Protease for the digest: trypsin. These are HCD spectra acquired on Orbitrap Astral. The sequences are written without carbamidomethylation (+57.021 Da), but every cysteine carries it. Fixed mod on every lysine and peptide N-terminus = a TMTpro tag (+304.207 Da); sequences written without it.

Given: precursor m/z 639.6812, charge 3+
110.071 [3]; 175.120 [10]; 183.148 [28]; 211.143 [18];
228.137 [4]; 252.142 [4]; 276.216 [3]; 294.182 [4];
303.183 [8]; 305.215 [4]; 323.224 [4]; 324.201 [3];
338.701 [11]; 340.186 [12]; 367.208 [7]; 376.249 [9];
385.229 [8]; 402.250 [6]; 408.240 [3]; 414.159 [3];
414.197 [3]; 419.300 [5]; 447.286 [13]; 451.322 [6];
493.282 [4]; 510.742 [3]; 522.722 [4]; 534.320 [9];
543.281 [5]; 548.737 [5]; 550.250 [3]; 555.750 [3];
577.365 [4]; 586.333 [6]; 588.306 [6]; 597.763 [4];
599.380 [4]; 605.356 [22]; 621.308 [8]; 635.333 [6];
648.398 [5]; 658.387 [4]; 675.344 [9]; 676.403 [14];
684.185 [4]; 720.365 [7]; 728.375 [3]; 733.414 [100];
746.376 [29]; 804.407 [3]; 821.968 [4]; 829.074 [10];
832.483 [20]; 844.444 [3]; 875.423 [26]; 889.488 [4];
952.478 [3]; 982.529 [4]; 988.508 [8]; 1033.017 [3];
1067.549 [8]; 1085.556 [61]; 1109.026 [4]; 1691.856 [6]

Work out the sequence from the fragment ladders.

Precursor record: m/z 639.6812 | charge 3+ | neutral mass 1916.022 Da.

y ladder, read from the C-terminal end, beginning with water plus a proton (19.018):
y1 175.120: +156.102 = R
y3 402.250: +227.130 = a gap that could be A + R, or L/I + N, or Q + V
y5 588.306: +186.056 = a gap that could be A + D, or E + G
y6 675.344: +87.038 = S
y7 746.376: +71.032 = A
y8 875.423: +129.047 = E
y9 988.508: +113.085 = L/I
y10 1085.556: +97.048 = P
From the end of the y ladder to the whole peptide (MH+): 831.47 = a gap (residues unknown)

Reading from the N-terminal end, the b series starts at a proton (1.007):
b1 376.249: +375.242 = A with the terminal +304.21
b2 447.286: +71.037 = A
b3 534.320: +87.034 = S
b4 605.356: +71.036 = A
b5 676.403: +71.047 = A
b6 733.414: +57.011 = G
b7 832.483: +99.069 = V

Together the steps give AASAAGVPLEAS[186.056 Da][227.130 Da]R, with each open stretch written as its mass. L is written for L/I.

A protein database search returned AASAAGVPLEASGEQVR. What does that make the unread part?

Gap 186.056 -> GE (186.064)
Gap 227.130 -> QV (227.127)
The peptide's calculated mass is 1916.029 Da.

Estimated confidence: 0.99
Labelled peaks:
y(1): 175.12
y(3): 402.25
y(5): 588.31
y(6): 675.34
y(7): 746.38
y(8): 875.42
y(9): 988.51
y(10): 1085.56
y(10)²⁺: 543.28
b(1): 376.25
b(2): 447.29
b(3): 534.32
b(4): 605.36
b(5): 676.40
b(6): 733.41
b(7): 832.48
y(7)-H2O: 728.38
y(10)-H2O: 1067.55
b(5)-H2O: 658.39
a(2): 419.30
a(4): 577.37
a(5): 648.40
internal-PL-CO: 183.15
internal-PL: 211.14
internal-PLE: 340.19
internal-GEQV: 414.20
intact tag: 305.22